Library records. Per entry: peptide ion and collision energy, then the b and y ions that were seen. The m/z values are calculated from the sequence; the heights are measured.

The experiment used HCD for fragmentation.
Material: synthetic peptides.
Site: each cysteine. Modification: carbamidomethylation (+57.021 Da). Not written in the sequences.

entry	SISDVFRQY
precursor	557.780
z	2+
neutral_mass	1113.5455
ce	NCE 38
#Peak m/z|I(rel)|Ion
182.081|0.050|y(1)
201.123|0.420|b(2)
288.155|0.060|b(3)
310.140|0.060|y(2)
403.182|0.050|b(4)
466.241|0.140|y(3)
467.243|0.020|b(8)(2+)
613.309|0.360|y(4)
712.378|0.510|y(5)
805.420|0.020|b(7)
827.405|0.180|y(6)
914.437|1.000|y(7)
//

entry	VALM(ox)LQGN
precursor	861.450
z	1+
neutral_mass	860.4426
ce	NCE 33
#Peak m/z|I(rel)|Ion
133.061|0.050|y(1)
171.113|0.170|b(2)
284.197|0.770|b(3)
318.141|0.250|y(3)
431.232|1.000|b(4)
544.316|0.200|b(5)
578.260|0.080|y(5)
672.375|0.080|b(6)
691.344|0.050|y(6)
//

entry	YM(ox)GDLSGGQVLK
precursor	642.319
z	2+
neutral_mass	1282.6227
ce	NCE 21
#Peak m/z|I(rel)|Ion
147.113|0.200|y(1)
260.197|0.180|y(2)
311.106|1.000|b(2)
359.265|0.070|y(3)
368.127|0.090|b(3)
483.154|0.230|b(4)
487.324|0.020|y(4)
544.345|0.050|y(5)
560.787|0.340|y(11)(2+)
596.238|0.200|b(5)
601.367|0.320|y(6)
683.271|0.080|b(6)
688.399|0.480|y(7)
740.292|0.010|b(7)
801.483|0.180|y(8)
916.510|0.060|y(9)
925.372|0.030|b(9)
973.531|0.940|y(10)
1024.440|0.050|b(10)
1120.567|0.030|y(11)
1137.525|0.060|b(11)
//

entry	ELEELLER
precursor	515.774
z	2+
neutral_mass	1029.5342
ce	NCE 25
#Peak m/z|I(rel)|Ion
175.119|0.200|y(1)
243.134|0.260|b(2)
265.668|0.040|y(4)(2+)
304.162|0.610|y(2)
372.177|0.100|b(3)
394.711|0.070|y(6)(2+)
417.246|1.000|y(3)
451.253|0.050|y(7)(2+)
501.219|0.030|b(4)
530.330|0.750|y(4)
614.303|0.020|b(5)
659.372|0.680|y(5)
788.415|0.770|y(6)
901.499|0.030|y(7)
//

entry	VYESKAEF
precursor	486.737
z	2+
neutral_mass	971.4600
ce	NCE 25
#Peak m/z|I(rel)|Ion
166.086|0.110|y(1)
263.139|0.380|b(2)
392.182|0.040|b(3)
404.198|0.020|b(7)(2+)
437.203|0.140|y(7)(2+)
494.261|0.050|y(4)
581.293|0.280|y(5)
678.346|0.010|b(6)
710.336|1.000|y(6)
807.388|0.080|b(7)
873.399|0.410|y(7)
//

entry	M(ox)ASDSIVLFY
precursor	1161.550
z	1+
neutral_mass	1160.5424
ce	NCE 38
#Peak m/z|I(rel)|Ion
182.081|0.030|y(1)
219.080|1.000|b(2)
306.112|0.260|b(3)
329.150|0.090|y(2)
421.139|0.460|b(4)
508.171|0.330|b(5)
621.255|0.110|b(6)
720.323|0.040|b(7)
//

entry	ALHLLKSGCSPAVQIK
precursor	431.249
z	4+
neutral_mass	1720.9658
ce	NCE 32
#Peak m/z|I(rel)|Ion
147.113|0.460|y(1)
185.128|0.090|b(2)
244.166|0.080|y(4)(2+)
260.197|0.590|y(2)
322.187|0.870|b(3)
327.516|0.030|b(9)(3+)
328.211|0.440|y(6)(2+)
382.245|0.030|b(7)(2+)
388.255|0.340|y(3)
410.756|0.080|b(8)(2+)
435.271|0.530|b(4)
487.324|1.000|y(4)
490.771|0.180|b(9)(2+)
513.289|0.020|y(14)(3+)
534.287|0.280|b(10)(2+)
548.355|0.410|b(5)
558.361|0.690|y(5)
582.813|0.050|b(11)(2+)
587.816|0.020|y(11)(2+)
618.332|0.100|b(12)(2+)
655.414|0.450|y(6)
676.450|0.040|b(6)
700.900|0.010|y(13)(2+)
742.446|0.030|y(7)
763.482|0.070|b(7)
820.504|0.010|b(8)
980.535|0.010|b(9)
1067.567|0.030|b(10)
//

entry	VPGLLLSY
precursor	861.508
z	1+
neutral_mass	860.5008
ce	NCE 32
#Peak m/z|I(rel)|Ion
182.081|0.040|y(1)
197.128|0.160|b(2)
254.150|0.480|b(3)
269.113|0.250|y(2)
367.234|0.850|b(4)
382.197|0.060|y(3)
480.318|1.000|b(5)
495.281|0.040|y(4)
593.402|0.480|b(6)
680.434|0.130|b(7)
762.440|0.470|y(7)
//

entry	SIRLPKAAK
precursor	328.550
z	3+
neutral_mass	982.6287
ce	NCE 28
#Peak m/z|I(rel)|Ion
145.097|0.010|y(3)(2+)
147.113|0.470|y(1)
179.116|0.160|b(3)(2+)
201.123|0.110|b(2)
218.150|0.350|y(2)
235.658|0.070|b(4)(2+)
257.671|0.100|y(5)(2+)
284.184|0.070|b(5)(2+)
289.187|0.630|y(3)
314.213|0.020|y(6)(2+)
348.232|0.090|b(6)(2+)
357.224|1.000|b(3)
383.750|0.560|b(7)(2+)
392.264|0.340|y(7)(2+)
417.282|0.230|y(4)
419.269|0.180|b(8)(2+)
448.806|0.210|y(8)(2+)
470.309|0.950|b(4)
514.335|0.180|y(5)
567.361|0.050|b(5)
627.419|0.020|y(6)
695.456|0.160|b(6)
766.493|0.050|b(7)
//

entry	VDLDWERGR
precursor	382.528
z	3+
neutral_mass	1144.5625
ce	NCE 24
#Peak m/z|I(rel)|Ion
194.624|0.020|y(3)(2+)
215.103|0.050|b(2)
352.185|0.230|y(5)(2+)
409.699|0.090|y(6)(2+)
466.241|0.550|y(7)(2+)
523.754|1.000|y(8)(2+)
//